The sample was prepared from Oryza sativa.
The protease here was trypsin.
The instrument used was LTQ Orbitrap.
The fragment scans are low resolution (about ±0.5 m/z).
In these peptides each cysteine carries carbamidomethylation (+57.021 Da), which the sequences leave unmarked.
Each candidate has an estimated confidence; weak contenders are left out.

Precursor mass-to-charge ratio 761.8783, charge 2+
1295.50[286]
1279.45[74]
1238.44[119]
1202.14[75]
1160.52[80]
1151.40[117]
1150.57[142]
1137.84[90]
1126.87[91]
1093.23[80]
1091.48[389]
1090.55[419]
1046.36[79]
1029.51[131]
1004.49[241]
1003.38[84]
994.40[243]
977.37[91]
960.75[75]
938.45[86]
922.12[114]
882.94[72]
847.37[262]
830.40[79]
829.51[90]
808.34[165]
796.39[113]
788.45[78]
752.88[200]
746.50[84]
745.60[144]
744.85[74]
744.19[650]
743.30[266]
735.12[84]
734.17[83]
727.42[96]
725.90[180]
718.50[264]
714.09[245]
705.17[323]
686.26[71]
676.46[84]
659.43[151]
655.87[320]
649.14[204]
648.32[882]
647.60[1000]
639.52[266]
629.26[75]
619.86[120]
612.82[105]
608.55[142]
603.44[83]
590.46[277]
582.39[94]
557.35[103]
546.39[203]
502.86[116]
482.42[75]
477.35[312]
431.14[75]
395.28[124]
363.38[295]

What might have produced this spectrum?
VLSDNFEQLNTSR
Certainty: confident

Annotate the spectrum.
y3 363.38; y4 477.35; y5 590.46; y6 718.50; y7 847.37; y8 994.40; y11++ 655.87; b6 676.46; b9 1046.36; b10 1160.52; y7-H2O 829.51; b6-NH3 659.43; b7-NH3 788.45; b9-NH3 1029.51; prec-H2O++ 752.88